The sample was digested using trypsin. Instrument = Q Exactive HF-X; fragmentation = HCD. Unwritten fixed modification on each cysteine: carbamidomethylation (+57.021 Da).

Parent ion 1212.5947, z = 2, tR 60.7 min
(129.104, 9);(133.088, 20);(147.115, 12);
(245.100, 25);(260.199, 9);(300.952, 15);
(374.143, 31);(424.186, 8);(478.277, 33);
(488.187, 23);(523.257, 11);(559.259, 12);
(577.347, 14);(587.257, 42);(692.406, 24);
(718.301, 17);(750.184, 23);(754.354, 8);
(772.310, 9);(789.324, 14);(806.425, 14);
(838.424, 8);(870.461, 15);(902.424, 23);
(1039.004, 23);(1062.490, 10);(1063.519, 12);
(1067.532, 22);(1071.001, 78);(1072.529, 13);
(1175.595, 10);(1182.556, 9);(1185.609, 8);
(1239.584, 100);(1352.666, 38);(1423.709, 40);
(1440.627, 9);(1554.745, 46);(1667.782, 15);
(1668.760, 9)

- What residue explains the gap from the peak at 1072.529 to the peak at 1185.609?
  The two peaks differ by 113.080; this matches leucine or isoleucine (L/I), residue mass 113.084.

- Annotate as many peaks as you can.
  m/z 147.115: y1
m/z 260.199: y2
m/z 478.277: y4
m/z 577.347: y5
m/z 806.425: y7
m/z 1067.532: y9
m/z 1182.556: y10
m/z 1239.584: y11
m/z 1352.666: y12
m/z 1423.709: y13
m/z 1554.745: y14
m/z 1071.001: y19++
m/z 1072.529: b10
m/z 1185.609: b11
m/z 129.104: y1-H2O
m/z 1039.004: y19-CH4SO++
m/z 1062.490: y19-NH3++
m/z 754.354: b7-NH3
m/z 245.100: internal-PM(ox)
m/z 374.143: internal-PM(ox)E
m/z 488.187: internal-PM(ox)EN
m/z 587.257: internal-PM(ox)ENV
m/z 718.301: internal-PM(ox)ENVM

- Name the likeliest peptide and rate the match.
  LGIPM(ox)ENVMAIGDNFNDVSMLK, 90%

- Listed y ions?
  y1, y2, y4, y5, y7, y9, y10, y11, y12, y13, y14 and y19.

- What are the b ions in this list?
  b10 and b11.

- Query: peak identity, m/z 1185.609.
  m/z 1185.609 is labelled b11, which refers to the first 11 residues (LGIPMENVMAI), charge 1+.